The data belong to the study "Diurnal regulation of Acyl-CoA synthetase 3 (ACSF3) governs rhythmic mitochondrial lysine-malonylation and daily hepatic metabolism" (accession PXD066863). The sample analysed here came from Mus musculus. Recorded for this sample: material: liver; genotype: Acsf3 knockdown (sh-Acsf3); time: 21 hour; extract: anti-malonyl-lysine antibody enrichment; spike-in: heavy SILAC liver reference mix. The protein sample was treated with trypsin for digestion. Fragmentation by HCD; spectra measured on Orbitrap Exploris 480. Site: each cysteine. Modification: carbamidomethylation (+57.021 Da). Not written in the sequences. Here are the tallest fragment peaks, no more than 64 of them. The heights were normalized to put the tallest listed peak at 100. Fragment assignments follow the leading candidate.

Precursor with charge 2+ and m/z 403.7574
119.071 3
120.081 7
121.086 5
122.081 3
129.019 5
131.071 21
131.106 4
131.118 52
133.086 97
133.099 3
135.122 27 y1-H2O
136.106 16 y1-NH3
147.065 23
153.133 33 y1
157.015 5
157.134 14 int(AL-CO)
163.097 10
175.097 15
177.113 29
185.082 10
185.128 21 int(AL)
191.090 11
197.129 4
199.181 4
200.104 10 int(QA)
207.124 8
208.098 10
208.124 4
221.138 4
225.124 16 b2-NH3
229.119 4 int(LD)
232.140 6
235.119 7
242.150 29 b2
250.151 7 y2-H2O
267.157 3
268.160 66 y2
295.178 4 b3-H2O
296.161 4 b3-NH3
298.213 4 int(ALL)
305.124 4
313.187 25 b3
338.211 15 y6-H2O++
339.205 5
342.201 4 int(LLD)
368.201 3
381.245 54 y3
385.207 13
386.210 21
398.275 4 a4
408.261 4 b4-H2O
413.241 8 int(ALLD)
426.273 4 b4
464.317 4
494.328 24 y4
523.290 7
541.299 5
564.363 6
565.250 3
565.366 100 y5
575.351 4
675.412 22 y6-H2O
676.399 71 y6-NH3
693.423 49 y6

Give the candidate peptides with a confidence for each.
* IQALLDK(+6.02) | 99%

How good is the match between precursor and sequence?
A theoretical m/z of 403.7575 puts the error at -0.3 ppm.

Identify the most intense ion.
m/z 565.366 is labelled y5, which refers to the last 5 residues (ALLDK), charge 1+.

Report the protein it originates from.
Catalase (Cat, P24270), residues 493 to 499; the same sequence is also encoded elsewhere (other genes: 1).